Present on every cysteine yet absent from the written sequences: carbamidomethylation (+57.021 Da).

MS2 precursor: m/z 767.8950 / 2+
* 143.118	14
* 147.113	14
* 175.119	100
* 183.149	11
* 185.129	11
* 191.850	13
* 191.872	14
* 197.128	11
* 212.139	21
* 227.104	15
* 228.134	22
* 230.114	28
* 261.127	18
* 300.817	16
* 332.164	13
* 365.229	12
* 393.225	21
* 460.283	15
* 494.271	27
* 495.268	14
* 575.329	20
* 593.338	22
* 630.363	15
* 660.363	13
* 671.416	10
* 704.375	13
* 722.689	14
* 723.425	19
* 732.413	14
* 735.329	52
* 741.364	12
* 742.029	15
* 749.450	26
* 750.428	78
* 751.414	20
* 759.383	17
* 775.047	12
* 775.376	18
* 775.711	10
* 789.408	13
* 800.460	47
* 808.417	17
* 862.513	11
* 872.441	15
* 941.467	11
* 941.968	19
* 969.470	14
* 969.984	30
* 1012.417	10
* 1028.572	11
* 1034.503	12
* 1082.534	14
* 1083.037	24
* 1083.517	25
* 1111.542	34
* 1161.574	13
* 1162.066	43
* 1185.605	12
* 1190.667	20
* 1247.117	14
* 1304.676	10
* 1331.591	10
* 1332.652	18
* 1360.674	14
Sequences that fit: {"VQQEIDEVIGQVR and a sodium ion in place of a proton (+21.982 Da), position not fixed by the fragments": "30%"}
What each peak is:
* 143.118	14 [unassigned]
* 147.113	14 [unassigned]
* 175.119	100 [y1]
* 183.149	11 [unassigned]
* 185.129	11 [unassigned]
* 191.850	13 [unassigned]
* 191.872	14 [unassigned]
* 197.128	11 [unassigned]
* 212.139	21 [unassigned]
* 227.104	15 [unassigned]
* 228.134	22 [b2]
* 230.114	28 [unassigned]
* 261.127	18 [unassigned]
* 300.817	16 [unassigned]
* 332.164	13 [unassigned]
* 365.229	12 [unassigned]
* 393.225	21 [unassigned]
* 460.283	15 [unassigned]
* 494.271	27 [unassigned]
* 495.268	14 [unassigned]
* 575.329	20 [unassigned]
* 593.338	22 [unassigned]
* 630.363	15 [unassigned]
* 660.363	13 [unassigned]
* 671.416	10 [y6]
* 704.375	13 [unassigned]
* 722.689	14 [unassigned]
* 723.425	19 [unassigned]
* 732.413	14 [unassigned]
* 735.329	52 [b6]
* 741.364	12 [unassigned]
* 742.029	15 [unassigned]
* 749.450	26 [unassigned]
* 750.428	78 [unassigned]
* 751.414	20 [unassigned]
* 759.383	17 [prec-NH3^2]
* 775.047	12 [unassigned]
* 775.376	18 [unassigned]
* 775.711	10 [unassigned]
* 789.408	13 [unassigned]
* 800.460	47 [y7]
* 808.417	17 [unassigned]
* 862.513	11 [unassigned]
* 872.441	15 [unassigned]
* 941.467	11 [unassigned]
* 941.968	19 [unassigned]
* 969.470	14 [unassigned]
* 969.984	30 [unassigned]
* 1012.417	10 [unassigned]
* 1028.572	11 [y9]
* 1034.503	12 [unassigned]
* 1082.534	14 [unassigned]
* 1083.037	24 [unassigned]
* 1083.517	25 [unassigned]
* 1111.542	34 [unassigned]
* 1161.574	13 [y10-H2O]
* 1162.066	43 [unassigned]
* 1185.605	12 [unassigned]
* 1190.667	20 [unassigned]
* 1247.117	14 [unassigned]
* 1304.676	10 [unassigned]
* 1331.591	10 [unassigned]
* 1332.652	18 [unassigned]
* 1360.674	14 [b12]

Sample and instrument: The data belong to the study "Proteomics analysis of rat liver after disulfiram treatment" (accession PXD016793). The specimen is from Rattus norvegicus. Conditions of this sample: strain: Sprague-Dawley; material: liver; treatment: none (standard diet alone); dose: 0 mg/kg body weight; medium: standard diet; time: 12 weeks. Proteolysis: trypsin. Fragment spectra were generated by HCD and measured on Q Exactive.